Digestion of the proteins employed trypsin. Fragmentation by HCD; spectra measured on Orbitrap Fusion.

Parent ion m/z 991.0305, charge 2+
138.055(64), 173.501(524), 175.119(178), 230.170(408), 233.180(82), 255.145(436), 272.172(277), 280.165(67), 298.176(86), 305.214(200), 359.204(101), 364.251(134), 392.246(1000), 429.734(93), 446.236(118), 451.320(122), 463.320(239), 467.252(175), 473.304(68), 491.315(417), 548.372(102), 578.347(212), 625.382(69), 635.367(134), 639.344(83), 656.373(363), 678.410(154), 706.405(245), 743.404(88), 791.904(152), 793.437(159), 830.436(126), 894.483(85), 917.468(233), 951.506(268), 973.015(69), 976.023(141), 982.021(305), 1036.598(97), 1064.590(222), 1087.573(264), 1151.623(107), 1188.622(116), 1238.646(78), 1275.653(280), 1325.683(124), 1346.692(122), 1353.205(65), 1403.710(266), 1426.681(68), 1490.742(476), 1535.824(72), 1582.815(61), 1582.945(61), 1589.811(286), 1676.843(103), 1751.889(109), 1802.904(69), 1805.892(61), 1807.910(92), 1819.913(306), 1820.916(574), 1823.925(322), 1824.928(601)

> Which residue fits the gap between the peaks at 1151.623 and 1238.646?
Observed difference: 87.023. Matching residue: serine (S). Residue mass: 87.032.

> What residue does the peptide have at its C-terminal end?
Arginine, R.

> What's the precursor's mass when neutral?
Using (m/z − 1.00728) × 2, the mass is 1980.046 Da.

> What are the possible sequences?
(tmtpro)-SVSGASTGLSSSPLSSPR, very strong

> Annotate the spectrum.
* 175.119 = y1
* 255.145 = y2-NH3
* 272.172 = y2
* 280.165 = int(SPL-H2O)
* 298.176 = int(SPL)
* 305.214 = intact tag
* 359.204 = y3
* 364.251 = a1
* 392.246 = b1
* 446.236 = y4
* 463.320 = a2
* 473.304 = b2-H2O
* 491.315 = b2
* 578.347 = b3
* 635.367 = b4
* 639.344 = y6-NH3
* 656.373 = y6
* 678.410 = a5
* 706.405 = b5
* 743.404 = y7
* 793.437 = b6
* 830.436 = y8
* 894.483 = b7
* 917.468 = y9
* 951.506 = b8
* 982.021 = precursor-H2O(2+)
* 1036.598 = a9
* 1064.590 = b9
* 1087.573 = y11
* 1151.623 = b10
* 1188.622 = y12
* 1238.646 = b11
* 1275.653 = y13
* 1325.683 = b12
* 1346.692 = y14
* 1403.710 = y15
* 1490.742 = y16
* 1535.824 = b14
* 1589.811 = y17

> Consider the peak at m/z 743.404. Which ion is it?
Peak at m/z 743.404, assigned y7: the last 7 residues (SPLSSPR), charge 1+.